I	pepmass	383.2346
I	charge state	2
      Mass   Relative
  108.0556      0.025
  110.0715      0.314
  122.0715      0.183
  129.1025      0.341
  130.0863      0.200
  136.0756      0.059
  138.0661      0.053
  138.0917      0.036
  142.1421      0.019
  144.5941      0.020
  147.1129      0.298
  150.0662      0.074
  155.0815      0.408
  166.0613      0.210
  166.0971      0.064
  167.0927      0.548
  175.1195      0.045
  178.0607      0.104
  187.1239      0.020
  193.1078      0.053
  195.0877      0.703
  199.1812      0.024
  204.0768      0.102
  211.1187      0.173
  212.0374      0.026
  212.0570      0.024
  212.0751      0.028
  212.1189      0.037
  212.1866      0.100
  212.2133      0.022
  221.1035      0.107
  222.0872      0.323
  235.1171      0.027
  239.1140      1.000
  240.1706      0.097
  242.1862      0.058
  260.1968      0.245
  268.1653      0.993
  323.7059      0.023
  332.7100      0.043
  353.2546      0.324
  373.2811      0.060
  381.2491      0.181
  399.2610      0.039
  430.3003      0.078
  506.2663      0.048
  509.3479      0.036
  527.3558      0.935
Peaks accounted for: 147.1129 -> y1, 260.1968 -> y2, 373.2811 -> y3, 430.3003 -> y4, 527.3558 -> y5, 332.7100 -> y6²⁺, 239.1140 -> b2, 129.1025 -> y1-H2O, 130.0863 -> y1-NH3, 242.1862 -> y2-H2O, 221.1035 -> b2-H2O, 211.1187 -> a2, 268.1653 -> int(PGL), 381.2491 -> int(PGLL), 110.0715 -> imm H
Best hit: THPGLLK, 99%
Modified residues: none | Chemical formula: C35H60N10O9 | Theoretical neutral mass: 764.4545 Da | Error: +0.2 ppm | Share of listed intensity explained: 56% | Source protein: Transcription termination/antitermination protein NusA (nusA, P32727) | Species: Bacillus subtilis

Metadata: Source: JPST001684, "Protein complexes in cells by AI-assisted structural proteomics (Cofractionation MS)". Organism of origin: Bacillus subtilis subsp. subtilis str. 168. Sample conditions: strain: 168. Proteins were proteolysed with trypsin. The measurements were made on Q Exactive.